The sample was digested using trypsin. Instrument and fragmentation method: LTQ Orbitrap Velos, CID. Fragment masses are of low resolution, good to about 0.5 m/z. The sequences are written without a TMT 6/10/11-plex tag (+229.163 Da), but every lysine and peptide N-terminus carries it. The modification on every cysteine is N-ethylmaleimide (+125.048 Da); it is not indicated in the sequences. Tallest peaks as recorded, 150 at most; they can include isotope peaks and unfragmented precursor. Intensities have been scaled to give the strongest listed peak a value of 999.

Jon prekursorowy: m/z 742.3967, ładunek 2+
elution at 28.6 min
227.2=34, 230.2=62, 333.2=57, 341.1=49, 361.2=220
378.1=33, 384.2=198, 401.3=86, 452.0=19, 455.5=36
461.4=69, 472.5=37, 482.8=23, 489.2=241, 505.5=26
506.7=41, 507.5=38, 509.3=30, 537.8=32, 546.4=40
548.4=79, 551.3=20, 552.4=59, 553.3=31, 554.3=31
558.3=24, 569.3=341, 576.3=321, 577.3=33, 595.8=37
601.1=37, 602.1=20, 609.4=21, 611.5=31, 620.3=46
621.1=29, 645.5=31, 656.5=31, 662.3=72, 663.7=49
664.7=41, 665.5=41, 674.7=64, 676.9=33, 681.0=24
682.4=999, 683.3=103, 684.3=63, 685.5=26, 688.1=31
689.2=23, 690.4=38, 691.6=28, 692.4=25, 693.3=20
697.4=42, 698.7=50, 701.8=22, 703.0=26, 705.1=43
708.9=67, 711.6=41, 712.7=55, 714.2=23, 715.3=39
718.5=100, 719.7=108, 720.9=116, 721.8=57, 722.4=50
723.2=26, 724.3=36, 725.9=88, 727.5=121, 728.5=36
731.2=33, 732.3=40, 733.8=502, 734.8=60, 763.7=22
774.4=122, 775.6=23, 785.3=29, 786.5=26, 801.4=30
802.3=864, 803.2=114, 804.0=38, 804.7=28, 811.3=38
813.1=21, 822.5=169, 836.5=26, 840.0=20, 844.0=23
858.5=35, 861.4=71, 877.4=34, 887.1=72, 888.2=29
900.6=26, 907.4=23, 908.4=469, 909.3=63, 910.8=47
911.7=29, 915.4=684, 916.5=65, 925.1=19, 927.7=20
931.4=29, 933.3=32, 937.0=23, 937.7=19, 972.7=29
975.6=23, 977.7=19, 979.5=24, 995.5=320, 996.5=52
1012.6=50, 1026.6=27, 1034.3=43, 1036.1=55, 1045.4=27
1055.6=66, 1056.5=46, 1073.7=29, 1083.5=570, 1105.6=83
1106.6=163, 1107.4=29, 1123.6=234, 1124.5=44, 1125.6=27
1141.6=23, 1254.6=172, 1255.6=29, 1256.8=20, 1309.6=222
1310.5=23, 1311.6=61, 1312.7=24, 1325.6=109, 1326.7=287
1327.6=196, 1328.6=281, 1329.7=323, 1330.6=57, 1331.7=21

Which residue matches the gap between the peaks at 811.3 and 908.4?
For a gap of 97.1, the match is proline (P), with residue mass 97.1.

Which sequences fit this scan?
MQSPELPAPER
Match probability: 99%
Alternative assignments: none close

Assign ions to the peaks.
ion	m/z
b1	361.2
y3-NH3	384.2
y3	401.3
b2	489.2
y5-H2O	551.3
b3-H2O	558.3
y5	569.3
b3	576.3
b3 isotope	577.3
y6	682.4
y6 isotope	683.3
parent-H2O++	733.8
a5	774.4
b5-NH3	785.3
b5	802.3
b5 isotope	803.2
y7	811.3
y8	908.4
y8 isotope	909.3
b6	915.4
b6 isotope	916.5
y9	995.5
y9 isotope	996.5
b7	1012.6
b8	1083.5
y10-H2O	1105.6
y10-NH3	1106.6
y10-NH3 isotope	1107.4
y10	1123.6
y10 isotope	1124.5
b10	1309.6
b10 isotope	1310.5

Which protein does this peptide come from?
Protein scribble homolog (Scrib, Q80U72), residues 1483 to 1493.